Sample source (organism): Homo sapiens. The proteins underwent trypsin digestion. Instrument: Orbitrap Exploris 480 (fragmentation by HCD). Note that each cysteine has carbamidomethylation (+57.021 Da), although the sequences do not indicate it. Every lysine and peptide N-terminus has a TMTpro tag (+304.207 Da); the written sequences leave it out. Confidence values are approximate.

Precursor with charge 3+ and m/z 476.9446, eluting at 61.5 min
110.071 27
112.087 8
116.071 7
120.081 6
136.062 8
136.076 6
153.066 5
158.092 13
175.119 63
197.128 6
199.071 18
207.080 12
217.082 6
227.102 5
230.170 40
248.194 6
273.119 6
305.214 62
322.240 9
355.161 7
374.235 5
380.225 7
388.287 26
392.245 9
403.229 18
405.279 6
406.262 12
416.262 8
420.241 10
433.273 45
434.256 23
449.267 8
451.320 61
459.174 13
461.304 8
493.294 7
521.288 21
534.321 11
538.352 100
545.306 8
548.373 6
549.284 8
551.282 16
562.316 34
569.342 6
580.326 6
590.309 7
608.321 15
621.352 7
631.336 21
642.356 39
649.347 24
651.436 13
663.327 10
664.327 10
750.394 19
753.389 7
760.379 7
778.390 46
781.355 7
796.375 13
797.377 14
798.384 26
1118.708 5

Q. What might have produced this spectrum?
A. {"QESEISK": "near certain"}

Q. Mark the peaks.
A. 305.214 intact tag; 405.279 a(1); 433.273 b(1); 434.256 y(5)++; 451.320 y(1); 534.321 a(2); 538.352 y(2); 562.316 b(2); 621.352 a(3); 631.336 b(3)-H2O; 649.347 b(3); 651.436 y(3); 750.394 a(4); 760.379 b(4)-H2O; 778.390 b(4)
Likely interfering peptide: SESPKEPEQLR [z=4] - 175.119 y(1); 416.262 y(3); 521.288 b(2); 545.306 y(4); 608.321 b(3); 642.356 y(5)